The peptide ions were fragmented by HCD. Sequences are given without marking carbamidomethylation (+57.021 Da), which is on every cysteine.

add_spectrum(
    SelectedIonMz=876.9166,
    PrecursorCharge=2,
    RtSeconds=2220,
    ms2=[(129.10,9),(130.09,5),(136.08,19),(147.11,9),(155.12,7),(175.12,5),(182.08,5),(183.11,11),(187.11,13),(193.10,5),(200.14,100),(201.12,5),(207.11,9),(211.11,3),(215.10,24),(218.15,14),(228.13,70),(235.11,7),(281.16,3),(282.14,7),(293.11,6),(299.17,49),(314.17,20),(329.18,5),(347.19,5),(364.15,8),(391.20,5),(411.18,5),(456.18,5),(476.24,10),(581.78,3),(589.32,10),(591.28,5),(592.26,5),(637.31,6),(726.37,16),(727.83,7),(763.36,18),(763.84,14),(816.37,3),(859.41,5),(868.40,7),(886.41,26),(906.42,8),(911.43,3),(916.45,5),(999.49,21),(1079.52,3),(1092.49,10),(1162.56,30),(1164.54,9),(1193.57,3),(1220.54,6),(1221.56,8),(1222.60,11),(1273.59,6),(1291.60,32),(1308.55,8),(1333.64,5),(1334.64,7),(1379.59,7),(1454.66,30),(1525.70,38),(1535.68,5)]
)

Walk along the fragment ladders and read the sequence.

From precursor m/z 876.9166 and charge 2+, the neutral mass comes to 1751.819 Da.

y ladder, read from the C-terminal end, beginning with water plus a proton (19.018):
y1 147.11: +128.09 = K
y2 218.15: +71.04 = A
y3 347.19: +129.04 = E
y4 476.24: +129.05 = E
y5 589.32: +113.08 = L/I
y6 726.37: +137.05 = H
y7 886.41: +160.04 = C(+57.02)
y8 999.49: +113.08 = L/I
y9 1162.56: +163.07 = Y
y10 1291.60: +129.04 = E
y11 1454.66: +163.06 = Y
y12 1525.70: +71.04 = A
Beyond the last y ion, up to the whole peptide (MH+): 227.13 = a gap consistent with A + R, or L/I + N, or Q + V

Reading from the N-terminal end, the b series starts at a proton (1.007):
b2 228.13: +227.12 = a gap consistent with A + R, or L/I + N, or Q + V
b3 299.17: +71.04 = A
b5 591.28: +292.11 = a gap consistent with E + Y
b(n) 1535.68: +944.40 = a gap, not read here
Subtracting water and the last b ion from MH+: 199.14 = a gap consistent with A + K

So far the sequence reads <gap 227.12>AYEYLCHLEEAK, with masses in place of the unread parts. L stands for leucine or isoleucine, which have the same mass.

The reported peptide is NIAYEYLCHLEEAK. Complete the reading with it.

- NI: calculated 227.127, observed 227.12
Whole peptide: calculated 1751.819 Da, measured 1751.819.

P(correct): 99%
Fragment annotation:
m/z 200.14: a2
m/z 228.13: b2
m/z 299.17: b3
m/z 1525.70: y12
m/z 1291.60: y10
m/z 1162.56: y9
m/z 1454.66: y11
m/z 886.41: y7
m/z 999.49: y8
m/z 136.08: Y immonium
m/z 763.36: y12++
m/z 726.37: y6
m/z 218.15: y2
m/z 476.24: y4
m/z 589.32: y5
m/z 129.10: y1-H2O
m/z 147.11: y1
m/z 207.11: int(AY-CO)
m/z 364.15: int(AYE)
m/z 868.40: precursor-NH3++
m/z 727.83: y11++
m/z 235.11: int(AY)
m/z 282.14: b3-NH3
m/z 293.11: int(YE)
m/z 1273.59: y10-H2O
m/z 1535.68: b12
m/z 130.09: y1-NH3
m/z 329.18: y3-H2O
m/z 347.19: y3
m/z 456.18: int(YEY)
m/z 201.12: y2-NH3
m/z 411.18: int(LCH)
m/z 591.28: b5
m/z 211.11: b2-NH3
m/z 281.16: b3-H2O
m/z 581.78: y9++